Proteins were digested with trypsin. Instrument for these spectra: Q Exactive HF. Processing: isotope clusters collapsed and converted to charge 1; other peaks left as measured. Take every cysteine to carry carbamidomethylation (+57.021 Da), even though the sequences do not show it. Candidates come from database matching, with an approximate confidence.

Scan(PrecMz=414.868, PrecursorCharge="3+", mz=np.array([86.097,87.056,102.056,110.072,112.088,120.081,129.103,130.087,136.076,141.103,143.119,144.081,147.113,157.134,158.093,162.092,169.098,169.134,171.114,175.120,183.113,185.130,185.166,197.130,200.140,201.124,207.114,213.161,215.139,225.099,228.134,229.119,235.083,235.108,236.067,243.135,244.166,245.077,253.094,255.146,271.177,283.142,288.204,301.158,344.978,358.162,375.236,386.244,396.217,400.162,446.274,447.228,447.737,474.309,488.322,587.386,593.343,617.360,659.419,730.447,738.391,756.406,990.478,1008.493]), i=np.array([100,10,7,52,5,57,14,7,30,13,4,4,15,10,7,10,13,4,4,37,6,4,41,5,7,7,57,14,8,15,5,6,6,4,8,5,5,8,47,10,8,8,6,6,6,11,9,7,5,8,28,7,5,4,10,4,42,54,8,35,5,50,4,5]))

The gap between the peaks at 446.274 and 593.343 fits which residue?
Gap 147.069: phenylalanine (F), residue mass 147.068.

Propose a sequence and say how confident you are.
SFDHYFGTLR, 0.99

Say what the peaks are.
| m/z | ion |
|---|---|
| 175.120 | y1 |
| 288.204 | y2 |
| 446.274 | y4 |
| 593.343 | y5 |
| 756.406 | y6 |
| 1008.493 | y8 |
| 235.108 | b2 |
| 158.093 | y1-17 |
| 271.177 | y2-17 |
| 738.391 | y6-18 |
| 990.478 | y8-18 |
| 207.114 | a2 |
| 197.130 | TL-18 internal |
| 215.139 | TL internal |
| 225.099 | DH-28 internal |
| 253.094 | DH internal |
| 400.162 | FDH internal |
| 86.097 | Imm-L/I |
| 110.072 | Imm-H |
| 112.088 | Imm-R-17 |
| 120.081 | Imm-F |
| 136.076 | Imm-Y |

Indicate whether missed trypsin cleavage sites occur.
Missed sites: 0.

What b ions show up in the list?
b2.